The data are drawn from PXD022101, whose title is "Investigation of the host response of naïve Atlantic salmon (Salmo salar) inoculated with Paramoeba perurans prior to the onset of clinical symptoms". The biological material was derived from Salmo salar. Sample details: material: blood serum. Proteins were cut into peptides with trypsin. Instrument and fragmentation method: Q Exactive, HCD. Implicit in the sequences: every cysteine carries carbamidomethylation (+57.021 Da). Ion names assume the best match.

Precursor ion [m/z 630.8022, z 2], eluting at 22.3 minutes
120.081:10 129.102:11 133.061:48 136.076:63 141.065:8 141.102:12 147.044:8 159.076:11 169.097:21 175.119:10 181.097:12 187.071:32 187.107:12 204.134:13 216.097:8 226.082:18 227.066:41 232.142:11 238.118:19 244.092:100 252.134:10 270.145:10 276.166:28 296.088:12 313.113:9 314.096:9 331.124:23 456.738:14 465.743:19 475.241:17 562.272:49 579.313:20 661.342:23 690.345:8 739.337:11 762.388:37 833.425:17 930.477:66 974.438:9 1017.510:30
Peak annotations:
| m/z | ion |
|---|---|
| 244.092 | b2 |
| 930.477 | y9 |
| 562.272 | y5 |
| 227.066 | b2-NH3 |
| 762.388 | y7 |
| 1017.510 | y10 |
| 661.342 | y6 |
| 331.124 | b3 |
| 169.097 | int. PA |
| 465.743 | y9^2 |
| 226.082 | b2-H2O |
| 833.425 | y8 |
| 475.241 | y4 |
| 456.738 | y9-H2O^2 |
| 141.102 | int. PA-CO |
| 187.107 | int. VS |
| 232.142 | y2 |
| 252.134 | int. PAT-H2O |
| 270.145 | int. PAT |
| 175.119 | y1 |
| 314.096 | b3-NH3 |
| 313.113 | b3-H2O |
| 216.097 | a2 |
Proposed sequence: DQSPATVSGWGR (very strong)
Modified residues: none
Molecular formula: C53H81N17O19
Precursor error: +0.3 ppm
Intensity explained: 64%
Cleavages seen: 9 of 11
From protein: Coagulation factor IX (f9a, A0A1S3STQ4)
Position in protein: 372-383
Precursor neutral mass: 1259.590 Da
Residues whose order the peaks leave open: D1-Q2, G9-W10